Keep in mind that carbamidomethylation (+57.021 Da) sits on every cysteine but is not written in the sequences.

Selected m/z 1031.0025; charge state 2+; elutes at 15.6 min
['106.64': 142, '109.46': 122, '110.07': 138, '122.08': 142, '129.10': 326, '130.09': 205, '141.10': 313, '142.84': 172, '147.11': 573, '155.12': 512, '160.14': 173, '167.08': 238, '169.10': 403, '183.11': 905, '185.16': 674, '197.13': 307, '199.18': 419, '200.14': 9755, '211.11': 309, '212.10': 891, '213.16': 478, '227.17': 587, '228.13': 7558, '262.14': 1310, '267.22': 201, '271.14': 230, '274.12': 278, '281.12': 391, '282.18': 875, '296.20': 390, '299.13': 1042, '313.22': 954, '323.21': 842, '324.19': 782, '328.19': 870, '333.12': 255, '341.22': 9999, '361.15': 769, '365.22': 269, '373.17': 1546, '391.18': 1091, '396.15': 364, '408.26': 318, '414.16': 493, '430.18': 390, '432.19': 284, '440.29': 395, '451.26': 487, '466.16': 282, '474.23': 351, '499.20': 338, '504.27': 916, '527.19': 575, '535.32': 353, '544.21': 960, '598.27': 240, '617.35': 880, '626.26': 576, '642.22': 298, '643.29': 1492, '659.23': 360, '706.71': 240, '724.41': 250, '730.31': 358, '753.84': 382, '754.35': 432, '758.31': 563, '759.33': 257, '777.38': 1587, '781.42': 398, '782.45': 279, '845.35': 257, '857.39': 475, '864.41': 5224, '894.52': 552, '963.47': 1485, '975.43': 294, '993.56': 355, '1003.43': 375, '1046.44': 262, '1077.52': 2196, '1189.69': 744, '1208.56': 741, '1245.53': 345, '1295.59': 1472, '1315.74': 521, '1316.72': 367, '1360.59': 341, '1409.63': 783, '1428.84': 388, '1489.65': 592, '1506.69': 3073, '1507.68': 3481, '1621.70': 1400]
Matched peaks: y1+ (147.11) | y2+ (262.14) | y3+ (391.18) | y4+ (504.27) | y5+ (617.35) | y6+ (777.38) | y7+ (864.41) | y8+ (963.47) | y9+ (1077.52) | y10+ (1208.56) | y11+ (1295.59) | y12+ (1409.63) | y13+ (1506.69) | y13++ (753.84) | y14+ (1621.70) | b2+ (228.13) | b3+ (341.22) | b4+ (440.29) | y1-H2O+ (129.10) | y1-NH3+ (130.09) | y3-H2O+ (373.17) | y13-NH3+ (1489.65) | b2-NH3+ (211.11) | b3-H2O+ (323.21) | b3-NH3+ (324.19) | a2+ (200.14) | a3+ (313.22) | LV-CO internal (185.16) | LL-CO internal (199.18) | PN internal (212.10) | LV internal (213.16) | LL internal (227.17) | CL internal (274.12) | PNS-H2O internal (281.12) | PNS internal (299.13) | LVD internal (328.19) | NSM internal (333.12) | SCL internal (361.15) | PNSM internal (430.18) | SMNV internal (432.19) | SCLL internal (474.23) | PNSMN internal (544.21) | PNSMNV internal (643.29)
Putative peptide: NLLVDPNSMNVSCLLEDK (near certain, 99%)
Monoisotopic mass: 2059.9918 Da; Mass error: -0.7 ppm; Bonds covered: 16 of 17; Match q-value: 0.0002

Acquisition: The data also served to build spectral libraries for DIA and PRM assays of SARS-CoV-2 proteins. Proteins were subjected to digestion with trypsin. Mass spectrometer used: Orbitrap Fusion Lumos.